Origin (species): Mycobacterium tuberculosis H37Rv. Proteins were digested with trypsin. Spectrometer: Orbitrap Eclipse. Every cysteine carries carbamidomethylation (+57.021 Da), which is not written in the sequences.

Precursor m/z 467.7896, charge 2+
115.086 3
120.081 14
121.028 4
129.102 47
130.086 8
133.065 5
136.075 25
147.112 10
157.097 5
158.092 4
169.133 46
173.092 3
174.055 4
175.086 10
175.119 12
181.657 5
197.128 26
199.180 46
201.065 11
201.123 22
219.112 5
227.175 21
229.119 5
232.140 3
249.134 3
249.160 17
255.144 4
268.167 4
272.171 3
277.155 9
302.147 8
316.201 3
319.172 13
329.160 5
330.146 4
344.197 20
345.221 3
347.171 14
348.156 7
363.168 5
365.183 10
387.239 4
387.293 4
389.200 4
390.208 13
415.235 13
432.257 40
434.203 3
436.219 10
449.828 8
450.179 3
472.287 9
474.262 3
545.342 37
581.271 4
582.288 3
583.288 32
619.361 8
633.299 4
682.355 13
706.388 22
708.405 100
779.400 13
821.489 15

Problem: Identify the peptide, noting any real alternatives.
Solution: LLYLLSGR [0.99]

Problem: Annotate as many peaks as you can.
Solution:
mz,ion
708.41,y6
199.18,a2
432.26,y4
545.34,y5
136.08,imm. Y
201.12,int. LS
227.18,b2
249.16,int. LY-CO
821.49,y7
319.17,y3
415.24,y4-NH3
175.12,y1
277.16,int. LY
302.15,y3-NH3
158.09,y1-NH3
232.14,y2

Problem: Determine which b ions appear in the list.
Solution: b2.

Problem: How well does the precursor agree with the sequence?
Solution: That is an error of -0.1 ppm, since the calculated m/z is 467.7897.